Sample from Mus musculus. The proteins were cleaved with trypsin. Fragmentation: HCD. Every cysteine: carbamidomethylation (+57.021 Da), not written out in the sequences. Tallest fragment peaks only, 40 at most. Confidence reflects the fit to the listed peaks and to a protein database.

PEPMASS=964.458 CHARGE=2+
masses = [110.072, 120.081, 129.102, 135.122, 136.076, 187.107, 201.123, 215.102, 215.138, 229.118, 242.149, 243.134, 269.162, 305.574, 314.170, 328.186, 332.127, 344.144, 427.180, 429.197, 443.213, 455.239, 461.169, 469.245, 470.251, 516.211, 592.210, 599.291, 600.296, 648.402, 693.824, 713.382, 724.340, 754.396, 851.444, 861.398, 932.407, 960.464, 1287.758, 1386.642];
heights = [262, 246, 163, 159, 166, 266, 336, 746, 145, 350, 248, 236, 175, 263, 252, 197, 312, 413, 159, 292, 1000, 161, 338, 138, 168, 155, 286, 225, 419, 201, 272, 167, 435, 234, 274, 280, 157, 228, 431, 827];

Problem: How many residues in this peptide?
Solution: Its length is 17 residues.

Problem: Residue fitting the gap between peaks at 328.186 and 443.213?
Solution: Taking the difference yields 115.027, in agreement with aspartate (D), residue mass 115.027.

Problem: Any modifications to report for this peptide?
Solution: No modifications to list.

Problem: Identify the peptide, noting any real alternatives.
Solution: {"VDIDVPDVDVHGPDWHL": "strong"}

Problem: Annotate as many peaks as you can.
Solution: 110.072 -> Imm-H; 187.107 -> a2; 201.123 -> DI-CO internal; 215.102 -> b2; 229.118 -> DI internal; 269.162 -> y2; 314.170 -> VDV internal; 328.186 -> b3; 344.144 -> DID internal; 427.180 -> DVPD internal; 429.197 -> DVDV internal; 443.213 -> b4; 455.239 -> y3; 693.824 -> y12++; 724.340 -> y6; 861.398 -> y7; 960.464 -> y8; 1386.642 -> y12

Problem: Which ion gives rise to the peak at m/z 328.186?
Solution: The ion b3 accounts for m/z 328.186: the first 3 residues (VDI), charge 1+.